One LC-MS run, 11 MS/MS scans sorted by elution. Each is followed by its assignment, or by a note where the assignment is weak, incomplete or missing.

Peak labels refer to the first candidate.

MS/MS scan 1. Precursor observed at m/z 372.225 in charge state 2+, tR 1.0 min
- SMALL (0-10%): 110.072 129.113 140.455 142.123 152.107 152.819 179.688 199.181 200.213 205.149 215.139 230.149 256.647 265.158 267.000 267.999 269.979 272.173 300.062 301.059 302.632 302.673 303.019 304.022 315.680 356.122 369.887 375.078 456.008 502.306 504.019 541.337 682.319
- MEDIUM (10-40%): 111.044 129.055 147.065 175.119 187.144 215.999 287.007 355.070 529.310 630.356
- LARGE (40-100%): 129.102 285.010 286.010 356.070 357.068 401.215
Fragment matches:
  175.119 y1 +R
  272.173 y2 +P
  529.310 y5 +GSL
  265.158 y5^2
  630.356 y6 +T
  315.680 y6^2
  215.139 b2 +LT
  256.647 y5-NH3^2
  187.144 a2
  129.113 imm(R)
Putative IDs:
- LTGSLPR (0.15)
- ITGSIPR (0.15)
The I/L forms fit the peaks equally well.
Measured neutral mass: 742.435 Da

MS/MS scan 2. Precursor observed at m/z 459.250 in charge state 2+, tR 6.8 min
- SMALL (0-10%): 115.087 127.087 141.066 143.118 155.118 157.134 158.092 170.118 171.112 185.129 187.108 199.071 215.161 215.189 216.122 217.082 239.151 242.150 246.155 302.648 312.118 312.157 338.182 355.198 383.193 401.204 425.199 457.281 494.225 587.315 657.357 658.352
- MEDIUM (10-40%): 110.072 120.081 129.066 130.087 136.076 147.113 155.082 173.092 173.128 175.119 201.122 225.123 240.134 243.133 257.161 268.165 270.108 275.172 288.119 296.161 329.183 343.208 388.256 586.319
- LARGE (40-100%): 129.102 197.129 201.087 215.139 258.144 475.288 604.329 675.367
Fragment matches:
  147.113 y1 +K
  275.172 y2 +Q
  388.256 y3 +I
  475.288 y4 +S
  604.329 y5 +E
  675.367 y6 +A
  243.133 b2 +EL
  129.102 y1-H2O
  130.087 y1-NH3
  257.161 y2-H2O
  258.144 y2-NH3
  457.281 y4-H2O
  586.319 y5-H2O
  657.357 y6-H2O
  329.183 y6-H2O^2
  225.123 b2-H2O
  296.161 b3-H2O
  425.199 b4-H2O
  215.139 a2
  157.134 internal-LA-CO
  173.092 internal-AE-CO
  173.128 internal-SI-CO
  185.129 internal-LA
  199.071 internal-ES-H2O
  201.087 internal-AE
  201.122 internal-SI
  217.082 internal-ES
  242.150 internal-IQ
  270.108 internal-AES-H2O
  288.119 internal-AES
  401.204 internal-LAES
Putative IDs:
- ELAESIQK (0.99)
Theoretical neutral mass: 916.4866 Da
Measured neutral mass: 916.485 Da

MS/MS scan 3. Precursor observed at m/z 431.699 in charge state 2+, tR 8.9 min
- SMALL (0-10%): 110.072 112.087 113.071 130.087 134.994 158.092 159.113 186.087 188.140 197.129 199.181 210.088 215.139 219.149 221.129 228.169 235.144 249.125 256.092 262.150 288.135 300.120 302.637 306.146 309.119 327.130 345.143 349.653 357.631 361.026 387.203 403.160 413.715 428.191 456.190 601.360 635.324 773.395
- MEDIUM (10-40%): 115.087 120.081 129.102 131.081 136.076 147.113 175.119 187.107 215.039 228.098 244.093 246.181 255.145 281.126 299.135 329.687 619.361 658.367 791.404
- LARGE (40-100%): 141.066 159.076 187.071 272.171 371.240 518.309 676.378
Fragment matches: none made
Putative IDs: no peptide assigned
Measured neutral mass: 861.383 Da

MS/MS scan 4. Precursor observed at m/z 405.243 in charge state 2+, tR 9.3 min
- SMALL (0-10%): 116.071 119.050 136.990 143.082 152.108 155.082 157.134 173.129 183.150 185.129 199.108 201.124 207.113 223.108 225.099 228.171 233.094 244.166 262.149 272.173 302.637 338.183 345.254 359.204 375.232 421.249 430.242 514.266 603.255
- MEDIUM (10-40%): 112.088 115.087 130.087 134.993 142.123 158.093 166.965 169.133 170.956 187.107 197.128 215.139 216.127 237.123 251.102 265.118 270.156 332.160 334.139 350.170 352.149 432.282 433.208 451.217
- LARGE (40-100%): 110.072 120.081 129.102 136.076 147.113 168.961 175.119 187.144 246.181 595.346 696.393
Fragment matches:
  147.113 y1 +K
  246.181 y2 +V
  345.254 y3 +V
  432.282 y4 +S
  595.346 y5 +Y
  696.393 y6 +T
  215.139 b2 +IT
  129.102 y1-H2O
  130.087 y1-NH3
  228.171 y2-H2O
  197.128 b2-H2O
  187.144 a2
  332.160 internal-YSV-H2O
  334.139 internal-TYS-H2O
  350.170 internal-YSV
  352.149 internal-TYS
  451.217 internal-TYSV
  136.076 imm(Y)
Putative IDs:
- ITYSVVK (0.95)
Theoretical neutral mass: 808.4695 Da
Measured neutral mass: 808.471 Da

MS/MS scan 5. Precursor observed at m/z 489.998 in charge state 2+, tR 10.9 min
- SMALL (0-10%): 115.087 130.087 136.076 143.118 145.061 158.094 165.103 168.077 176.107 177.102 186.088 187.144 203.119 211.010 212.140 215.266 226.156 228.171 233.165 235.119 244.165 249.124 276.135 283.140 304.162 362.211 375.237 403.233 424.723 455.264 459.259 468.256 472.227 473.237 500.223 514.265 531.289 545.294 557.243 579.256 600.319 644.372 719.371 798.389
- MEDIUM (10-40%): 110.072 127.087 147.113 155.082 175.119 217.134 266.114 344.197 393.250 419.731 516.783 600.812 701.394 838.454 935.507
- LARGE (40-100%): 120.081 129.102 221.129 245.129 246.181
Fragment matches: none made
Putative IDs: no confident match
Measured neutral mass: 977.981 Da

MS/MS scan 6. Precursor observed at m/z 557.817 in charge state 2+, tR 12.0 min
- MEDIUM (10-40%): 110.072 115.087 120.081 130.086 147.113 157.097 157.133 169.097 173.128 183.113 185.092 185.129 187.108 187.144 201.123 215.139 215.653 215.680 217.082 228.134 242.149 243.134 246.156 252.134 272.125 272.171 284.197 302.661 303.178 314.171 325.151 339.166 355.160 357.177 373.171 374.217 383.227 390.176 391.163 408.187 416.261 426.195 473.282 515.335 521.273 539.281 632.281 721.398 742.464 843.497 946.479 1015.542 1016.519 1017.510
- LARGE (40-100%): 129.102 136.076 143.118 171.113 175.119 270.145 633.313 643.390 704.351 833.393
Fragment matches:
  175.119 y1 +R
  303.178 y3 +AG
  416.261 y4 +I
  515.335 y5 +V
  643.390 y6 +Q
  742.464 y7 +V
  843.497 y8 +T
  1015.542 y10 +GD
  157.097 b2 +VG
  272.125 b3 +D
  373.171 b4 +T
  355.160 b4-H2O
  129.102 a2
  242.149 internal-IAG
Putative IDs:
- VGDTVQVIAGR (0.98)
Theoretical neutral mass: 1113.6142 Da
Measured neutral mass: 1113.619 Da
Probable co-eluting peptide: VALEAC(+57.02)VQAR (2+), giving b2 171.113, y2 246.156, b3 284.197, y3 374.217, y4 473.282, y5 633.313, y6 704.351, y7 833.393, y8 946.479, y9 1017.510

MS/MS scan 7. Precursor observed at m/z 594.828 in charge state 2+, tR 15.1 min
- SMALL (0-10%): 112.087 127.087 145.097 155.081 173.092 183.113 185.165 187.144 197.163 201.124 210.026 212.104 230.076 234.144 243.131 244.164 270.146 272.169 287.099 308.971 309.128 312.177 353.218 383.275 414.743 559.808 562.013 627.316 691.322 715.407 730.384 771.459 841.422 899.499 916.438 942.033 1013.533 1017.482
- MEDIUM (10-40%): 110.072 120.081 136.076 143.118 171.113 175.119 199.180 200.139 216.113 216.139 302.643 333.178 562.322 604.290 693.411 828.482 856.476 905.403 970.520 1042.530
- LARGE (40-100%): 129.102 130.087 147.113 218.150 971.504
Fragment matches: none made
Putative IDs: no reliable match
Measured neutral mass: 1187.641 Da

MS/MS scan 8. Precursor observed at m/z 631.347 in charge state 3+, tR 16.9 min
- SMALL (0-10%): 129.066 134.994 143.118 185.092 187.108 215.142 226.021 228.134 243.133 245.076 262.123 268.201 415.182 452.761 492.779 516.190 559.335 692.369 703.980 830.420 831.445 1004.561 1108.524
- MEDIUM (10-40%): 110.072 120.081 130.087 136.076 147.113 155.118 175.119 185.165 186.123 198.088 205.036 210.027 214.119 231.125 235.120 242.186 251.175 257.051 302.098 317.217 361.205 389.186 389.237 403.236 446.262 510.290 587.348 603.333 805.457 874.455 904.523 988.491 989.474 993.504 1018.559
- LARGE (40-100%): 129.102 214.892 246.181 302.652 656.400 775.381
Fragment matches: none made
Putative IDs: no reliable match
Measured neutral mass: 1891.019 Da

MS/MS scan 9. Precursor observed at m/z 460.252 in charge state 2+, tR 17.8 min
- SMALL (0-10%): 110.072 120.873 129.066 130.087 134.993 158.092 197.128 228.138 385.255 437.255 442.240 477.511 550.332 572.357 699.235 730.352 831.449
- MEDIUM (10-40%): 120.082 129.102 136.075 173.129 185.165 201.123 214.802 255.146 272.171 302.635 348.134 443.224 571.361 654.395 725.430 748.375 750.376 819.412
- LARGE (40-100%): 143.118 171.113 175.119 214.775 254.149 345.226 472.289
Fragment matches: none made
Putative IDs: none found
Measured neutral mass: 918.489 Da

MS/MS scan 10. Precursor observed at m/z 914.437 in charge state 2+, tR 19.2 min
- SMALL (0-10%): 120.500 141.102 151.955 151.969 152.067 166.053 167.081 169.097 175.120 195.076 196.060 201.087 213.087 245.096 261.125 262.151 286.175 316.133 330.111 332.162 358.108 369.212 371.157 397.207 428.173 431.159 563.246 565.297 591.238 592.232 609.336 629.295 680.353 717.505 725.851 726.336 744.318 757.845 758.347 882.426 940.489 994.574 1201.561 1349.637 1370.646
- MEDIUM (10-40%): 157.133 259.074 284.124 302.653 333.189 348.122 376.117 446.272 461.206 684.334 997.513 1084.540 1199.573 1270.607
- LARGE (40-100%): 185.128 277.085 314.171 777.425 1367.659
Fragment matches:
  175.120 y1 +R
  262.151 y2 +S
  333.189 y3 +A
  446.272 y4 +L
  609.336 y5 +Y
  777.425 y7 +PA
  940.489 y8 +Y
  997.513 y9 +G
  1084.540 y10 +S
  1199.573 y11 +D
  1270.607 y12 +A
  1367.659 y13 +P
  684.334 y13^2
  757.845 y14^2 +M(+15.99)
  185.128 b2 +LA
  314.171 b3 +E
  461.206 b4 +M(+15.99)
  629.295 b6 +PA
  744.318 b7 +D
  1349.637 y13-H2O
  725.851 y14-CH4SO^2
  397.207 b4-CH4SO
  565.297 b6-CH4SO
  157.133 a2
  286.175 a3
  141.102 internal-PA-CO
  169.097 internal-PA
  201.087 internal-AE
  245.096 internal-M(+15.99)P
  259.074 internal-EM(+15.99)-H2O
  261.125 internal-YP
  277.085 internal-EM(+15.99)
  284.124 internal-PAD
  316.133 internal-M(+15.99)PA
  330.111 internal-AEM(+15.99)-H2O
  332.162 internal-YPA
  348.122 internal-AEM(+15.99)
  371.157 internal-PADS
  431.159 internal-M(+15.99)PAD
  591.238 internal-PADSGY
  758.347 y14^2 M+1
Putative IDs:
- LAEM(+15.99)PADSGYPAYLASR (0.99)
Theoretical neutral mass: 1826.8509 Da
Measured neutral mass: 1826.859 Da

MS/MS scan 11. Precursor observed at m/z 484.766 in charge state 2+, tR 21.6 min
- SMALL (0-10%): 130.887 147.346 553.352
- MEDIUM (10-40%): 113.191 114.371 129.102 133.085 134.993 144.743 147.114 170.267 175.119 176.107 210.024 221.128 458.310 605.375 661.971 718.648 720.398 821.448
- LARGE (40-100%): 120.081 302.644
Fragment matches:
  175.119 y1 +R
  458.310 y4 +ALV
  605.375 y5 +F
  720.398 y6 +D
  821.448 y7 +T
  221.128 a2
  120.081 imm(F)
Putative IDs:
- FTDFALVR (0.95)
Theoretical neutral mass: 967.5127 Da
Measured neutral mass: 967.517 Da

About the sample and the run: The sample analysed here came from Brachypodium distachyon. Co-IP eluates run briefly on 12.5% SDS-PAGE, excised as single band, reduced, alkylated, in-gel trypsin digested; nanoLC on C18 PepMap 25 cm, 30 min gradient; Q Exactive HF-X top-15 DDA with HCD. Sample conditions: material: leaf; health: healthy; extract: co-immunoprecipitation eluate, in-gel trypsin digest. Protease: trypsin. For these spectra the fragmentation method was HCD.